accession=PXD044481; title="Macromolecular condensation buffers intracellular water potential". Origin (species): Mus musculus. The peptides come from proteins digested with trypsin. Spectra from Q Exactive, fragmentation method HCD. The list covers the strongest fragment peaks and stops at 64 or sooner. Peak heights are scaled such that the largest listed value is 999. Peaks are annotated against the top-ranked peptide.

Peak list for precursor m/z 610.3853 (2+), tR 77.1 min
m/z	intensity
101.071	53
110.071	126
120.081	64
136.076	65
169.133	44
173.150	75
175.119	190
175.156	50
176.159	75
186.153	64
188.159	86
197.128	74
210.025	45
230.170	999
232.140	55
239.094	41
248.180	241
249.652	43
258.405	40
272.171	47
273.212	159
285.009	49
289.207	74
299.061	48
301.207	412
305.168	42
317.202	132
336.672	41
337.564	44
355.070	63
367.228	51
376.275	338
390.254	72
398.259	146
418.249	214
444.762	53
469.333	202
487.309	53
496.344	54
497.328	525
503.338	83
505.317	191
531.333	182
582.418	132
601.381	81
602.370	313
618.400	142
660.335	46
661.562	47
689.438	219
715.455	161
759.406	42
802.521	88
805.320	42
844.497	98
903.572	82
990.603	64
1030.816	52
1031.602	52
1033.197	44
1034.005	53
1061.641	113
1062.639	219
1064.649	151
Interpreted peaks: y1 +K[+229.1629] at 376.275; y2 +E at 505.317; y3 +I at 618.400; y4 +A at 689.438; y5 +I at 802.521; y6 +T at 903.572; b1 +[+229.1629]-S at 317.202; b2 +T at 418.249; b3 +I at 531.333; b4 +A at 602.370; b5 +I at 715.455; b6 +E at 844.497; y2-H2O at 487.309; a1 at 289.207; a2 at 390.254; a3 at 503.338; p-H2O(2+) at 601.381; whole tag at 230.170
Best candidate: [+229.1629]-STIAIEK[+229.1629], secure, 99%
Error: -2.4 ppm; Share of listed intensity explained: 44%; Cleavages seen: 6 of 6